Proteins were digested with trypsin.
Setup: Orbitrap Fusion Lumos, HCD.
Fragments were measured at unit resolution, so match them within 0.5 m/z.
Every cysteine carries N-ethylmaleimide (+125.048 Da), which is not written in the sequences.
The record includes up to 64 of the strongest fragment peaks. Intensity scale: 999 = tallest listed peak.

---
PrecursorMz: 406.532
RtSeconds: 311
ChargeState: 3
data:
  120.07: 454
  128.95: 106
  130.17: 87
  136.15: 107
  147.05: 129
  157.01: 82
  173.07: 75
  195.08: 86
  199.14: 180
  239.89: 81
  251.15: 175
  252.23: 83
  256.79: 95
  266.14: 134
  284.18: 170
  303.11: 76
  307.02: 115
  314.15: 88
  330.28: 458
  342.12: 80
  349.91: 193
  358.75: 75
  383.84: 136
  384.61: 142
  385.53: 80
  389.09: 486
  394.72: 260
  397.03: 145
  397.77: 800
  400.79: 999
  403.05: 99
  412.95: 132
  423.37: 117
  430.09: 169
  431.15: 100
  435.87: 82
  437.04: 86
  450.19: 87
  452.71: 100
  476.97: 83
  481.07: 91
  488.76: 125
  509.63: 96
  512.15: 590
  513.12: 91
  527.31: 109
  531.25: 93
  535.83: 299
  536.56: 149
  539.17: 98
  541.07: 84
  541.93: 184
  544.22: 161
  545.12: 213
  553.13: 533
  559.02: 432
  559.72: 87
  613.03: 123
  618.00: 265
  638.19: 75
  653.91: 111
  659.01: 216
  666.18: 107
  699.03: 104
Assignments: [(147.05, "y1 +K"), (284.18, "y2 +H"), (397.03, "y3 +L"), (512.15, "y4 +D"), (330.28, "y5++ +F"), (394.72, "y6++ +E"), (423.37, "y7++ +G"), (545.12, "y9++ +ED"), (430.09, "b4"), (559.02, "b5 +E"), (400.79, "parent-H2O+++"), (120.07, "F immonium"), (513.12, "y4 iso1")]
Call: KEDGEFDLHK (secure, 99%)
Calculated monoisotopic mass: 1216.5724 Da | Bonds covered: 8 of 9 | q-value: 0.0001 | Neutral mass: 1216.574 Da